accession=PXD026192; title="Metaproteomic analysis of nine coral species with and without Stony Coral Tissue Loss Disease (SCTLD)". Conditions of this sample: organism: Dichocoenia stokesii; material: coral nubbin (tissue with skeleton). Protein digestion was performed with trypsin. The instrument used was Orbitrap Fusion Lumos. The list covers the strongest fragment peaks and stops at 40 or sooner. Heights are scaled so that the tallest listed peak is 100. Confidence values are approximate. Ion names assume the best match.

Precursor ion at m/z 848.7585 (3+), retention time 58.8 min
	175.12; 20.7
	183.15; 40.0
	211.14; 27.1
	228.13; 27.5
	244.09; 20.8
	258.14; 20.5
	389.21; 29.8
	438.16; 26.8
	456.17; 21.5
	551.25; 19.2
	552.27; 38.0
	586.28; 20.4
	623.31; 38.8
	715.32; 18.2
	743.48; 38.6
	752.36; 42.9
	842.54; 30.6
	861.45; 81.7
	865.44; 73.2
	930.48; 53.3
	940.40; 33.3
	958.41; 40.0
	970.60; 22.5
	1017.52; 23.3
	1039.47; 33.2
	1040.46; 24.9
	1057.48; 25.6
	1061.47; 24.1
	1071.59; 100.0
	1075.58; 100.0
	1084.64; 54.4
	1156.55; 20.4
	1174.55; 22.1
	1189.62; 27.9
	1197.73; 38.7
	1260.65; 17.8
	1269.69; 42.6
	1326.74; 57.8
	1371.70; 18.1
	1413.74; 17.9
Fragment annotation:
internal-PI-28	183.15
internal-PI	211.14
internal-QV	228.13
internal-DQ	244.09
y4	389.21
b5-17	456.17
y5	552.27
b6	586.28
y6	623.31
b7	715.32
y7	752.36
y8	865.44
b9-18	940.40
b9	958.41
b10-18	1039.47
b10	1057.48
y10	1075.58
b11	1156.55
y11	1189.62
y12	1260.65
Top candidate: QEGGTLEDQVVQANPILEAYGNAK
Match confidence: very high
PTMs: none | Elemental formula: C109H174N30O40 | Precursor mass error: +1.3 ppm | Precursor neutral mass: 2543.254 Da